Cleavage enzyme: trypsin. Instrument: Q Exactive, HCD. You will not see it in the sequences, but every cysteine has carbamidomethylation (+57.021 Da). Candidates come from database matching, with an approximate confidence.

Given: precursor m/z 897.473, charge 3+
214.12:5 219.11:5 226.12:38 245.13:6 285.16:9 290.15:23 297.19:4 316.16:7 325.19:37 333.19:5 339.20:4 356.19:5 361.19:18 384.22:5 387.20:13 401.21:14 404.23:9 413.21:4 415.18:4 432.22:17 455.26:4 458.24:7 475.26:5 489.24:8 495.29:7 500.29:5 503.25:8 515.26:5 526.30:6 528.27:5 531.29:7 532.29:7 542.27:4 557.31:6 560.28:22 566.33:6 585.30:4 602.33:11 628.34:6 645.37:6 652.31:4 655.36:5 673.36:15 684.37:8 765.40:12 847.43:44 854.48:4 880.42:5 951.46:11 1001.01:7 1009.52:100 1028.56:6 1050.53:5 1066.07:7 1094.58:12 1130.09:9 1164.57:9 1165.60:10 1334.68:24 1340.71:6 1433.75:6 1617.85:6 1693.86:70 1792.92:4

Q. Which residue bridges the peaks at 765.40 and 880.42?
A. Measured gap 115.02 versus residue mass 115.03: a match to aspartate (D).

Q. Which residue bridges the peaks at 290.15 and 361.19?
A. The two peaks differ by 71.04; this matches alanine (A), residue mass 71.04.

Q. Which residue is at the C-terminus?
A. That is arginine (R).

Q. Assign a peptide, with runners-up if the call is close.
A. AAFAAAGLPQVPYVGLNVADLNHPER [99%]

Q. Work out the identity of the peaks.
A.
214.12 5 int NV
219.11 5 int AF
226.12 38 int PQ
245.13 6 none
285.16 9 int GLN
290.15 23 b3
297.19 4 none
316.16 7 none
325.19 37 int PQV
333.19 5 a4
339.20 4 int LPQ
356.19 5 none
361.19 18 b4
384.22 5 int VGLN
387.20 13 none
401.21 14 y3
404.23 9 a5
413.21 4 none
415.18 4 none
432.22 17 b5
455.26 4 none
458.24 7 none
475.26 5 none
489.24 8 none
495.29 7 none
500.29 5 none
503.25 8 none
515.26 5 none
526.30 6 none
528.27 5 none
531.29 7 none
532.29 7 a7
542.27 4 b7-H2O
557.31 6 none
560.28 22 b7
566.33 6 none
585.30 4 int PQVPY
602.33 11 none
628.34 6 none
645.37 6 a8
652.31 4 y5
655.36 5 b8-H2O
673.36 15 b8
684.37 8 int PQVPYV
765.40 12 y6
847.43 44 y15 2+
854.48 4 none
880.42 5 y7
951.46 11 y8
1001.01 7 y18-NH3 2+
1009.52 100 y18 2+
1028.56 6 none
1050.53 5 y9
1066.07 7 y19 2+
1094.58 12 y20 2+
1130.09 9 y21 2+
1164.57 9 y10
1165.60 10 none
1334.68 24 y12
1340.71 6 none
1433.75 6 y13
1617.85 6 none
1693.86 70 y15
1792.92 4 y16

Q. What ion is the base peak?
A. m/z 1009.52: y18 2+, the last 18 residues (PQVPYVGLNVADLNHPER), charge 2+.